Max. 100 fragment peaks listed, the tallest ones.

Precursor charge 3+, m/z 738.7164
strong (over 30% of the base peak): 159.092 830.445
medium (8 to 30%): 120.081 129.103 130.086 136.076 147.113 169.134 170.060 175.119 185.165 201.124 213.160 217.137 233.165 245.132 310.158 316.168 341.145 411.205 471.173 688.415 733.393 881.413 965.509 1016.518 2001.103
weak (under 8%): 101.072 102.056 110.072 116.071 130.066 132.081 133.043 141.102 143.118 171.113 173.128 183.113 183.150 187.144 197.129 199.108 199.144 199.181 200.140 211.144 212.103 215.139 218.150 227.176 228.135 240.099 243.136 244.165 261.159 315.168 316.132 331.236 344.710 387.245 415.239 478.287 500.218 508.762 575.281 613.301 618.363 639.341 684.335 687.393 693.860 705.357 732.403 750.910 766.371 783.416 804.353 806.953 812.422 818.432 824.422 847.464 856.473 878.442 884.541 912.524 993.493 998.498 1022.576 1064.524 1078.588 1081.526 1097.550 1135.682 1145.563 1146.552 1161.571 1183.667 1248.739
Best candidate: IMAVLGSPNESVWPN(+0.98)GMVLAK
P(correct): 0.99
Modifications: deamidation on N15
Calculated monoisotopic mass: 2213.1224 Da
Precursor mass error: +2.2 ppm
Intensity explained: 44%
Backbone bonds with an ion: 10 of 20
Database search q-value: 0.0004
From protein: Protein kinase, putative (Tb03.27F10.890, Q57WV2)
Location: 230-250
Taxon: Trypanosoma brucei
Observed mass: 2213.127 Da
Identified fragments: 830.445 y8, 159.092 imm. W, 129.103 y1-H2O, 733.393 y7, 245.132 b2, 1016.518 y9, 147.113 y1, 316.168 b3, 217.137 a2, 341.145 int. PNE, 201.124 y2-NH3, 130.086 y1-NH3, 618.363 y6, 415.239 b4, 500.218 int. PN(+0.98)GMV, 218.150 y2, 102.056 imm. E, 1081.526 b11-H2O, 613.301 int. PN(+0.98)GMVL, 200.140 y2-H2O, 387.245 a4, 331.236 y3, 508.762 y9^2

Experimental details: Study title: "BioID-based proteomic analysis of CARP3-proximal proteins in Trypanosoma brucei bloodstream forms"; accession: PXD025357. Sample: Trypanosoma brucei. Experimental condition: material: cells; time: bloodstream form. Enzyme used for proteolysis: trypsin. Spectra from Q Exactive. Fragment m/z values are singly charged equivalents where a charge could be assigned, and as recorded otherwise.